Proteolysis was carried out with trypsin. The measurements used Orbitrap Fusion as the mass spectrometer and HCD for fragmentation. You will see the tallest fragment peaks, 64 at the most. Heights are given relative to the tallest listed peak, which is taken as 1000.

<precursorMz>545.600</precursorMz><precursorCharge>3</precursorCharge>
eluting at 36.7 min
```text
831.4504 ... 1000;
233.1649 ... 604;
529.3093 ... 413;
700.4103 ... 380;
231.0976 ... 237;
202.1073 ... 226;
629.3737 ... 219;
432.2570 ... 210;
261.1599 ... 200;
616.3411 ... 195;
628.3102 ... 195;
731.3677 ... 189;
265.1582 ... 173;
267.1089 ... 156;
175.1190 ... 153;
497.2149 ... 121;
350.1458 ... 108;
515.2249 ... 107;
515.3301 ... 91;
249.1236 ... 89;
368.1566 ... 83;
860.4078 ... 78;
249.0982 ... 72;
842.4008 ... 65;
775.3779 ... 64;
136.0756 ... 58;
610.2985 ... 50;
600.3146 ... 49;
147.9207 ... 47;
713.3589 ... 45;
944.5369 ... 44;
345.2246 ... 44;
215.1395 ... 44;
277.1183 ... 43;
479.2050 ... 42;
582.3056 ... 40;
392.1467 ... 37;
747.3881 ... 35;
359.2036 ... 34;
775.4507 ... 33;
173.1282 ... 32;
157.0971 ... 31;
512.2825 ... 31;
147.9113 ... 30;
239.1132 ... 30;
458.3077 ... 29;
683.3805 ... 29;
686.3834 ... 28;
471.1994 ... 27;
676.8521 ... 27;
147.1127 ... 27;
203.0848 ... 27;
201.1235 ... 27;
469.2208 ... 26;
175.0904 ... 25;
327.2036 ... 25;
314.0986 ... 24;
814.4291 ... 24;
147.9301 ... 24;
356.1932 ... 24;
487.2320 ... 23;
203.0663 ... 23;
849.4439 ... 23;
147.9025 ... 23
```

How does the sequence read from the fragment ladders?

With a charge of 3+, the precursor at m/z 545.600 amounts to 1633.778 Da as a neutral molecule.

Series: y; read from: C-terminus; start: water plus a proton (19.018):
y1 175.1190: +156.1012 = R
y3 345.2246: +170.1056 = perhaps A + V, or G + L/I (order unknown)
y4 432.2570: +87.0324 = S
y5 529.3093: +97.0523 = P
y6 616.3411: +87.0318 = S
y7 731.3677: +115.0266 = D
y8 860.4078: +129.0401 = E
Delta (MH+ - last y): 774.38 = an open gap

b series, read from the N-terminus, beginning at a proton (1.007):
b2 267.1089: +266.1016 = perhaps E + H (order unknown)
b3 368.1566: +101.0477 = T
b4 515.2249: +147.0683 = F
b5 628.3102: +113.0853 = L/I
b6 775.3779: +147.0677 = F

Partial sequence: [266.1016]TFLFEDSPS[170.1056]R. Leu and Ile weigh the same, so both are written L.

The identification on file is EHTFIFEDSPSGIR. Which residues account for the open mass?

EH accounts for the 266.1016 gap (calc. 266.102).
GI accounts for the 170.1056 gap (calc. 170.106).
Its calculated mass is 1633.774 Da, and the precursor gives 1633.778.

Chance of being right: 0.99
Fragment annotation:
ion	m/z
y1	175.1190
a2	239.1132
b2-H2O	249.0982
y5++	265.1582
b2	267.1089
y3	345.2246
b3-H2O	350.1458
b3	368.1566
internal-FED	392.1467
y4	432.2570
a4	487.2320
b4-H2O	497.2149
y5-NH3	512.2825
b4	515.2249
y5	529.3093
a5	600.3146
b5-H2O	610.2985
y6	616.3411
b5	628.3102
y7-H2O	713.3589
y7	731.3677
b6	775.3779
y8-H2O	842.4008
y8	860.4078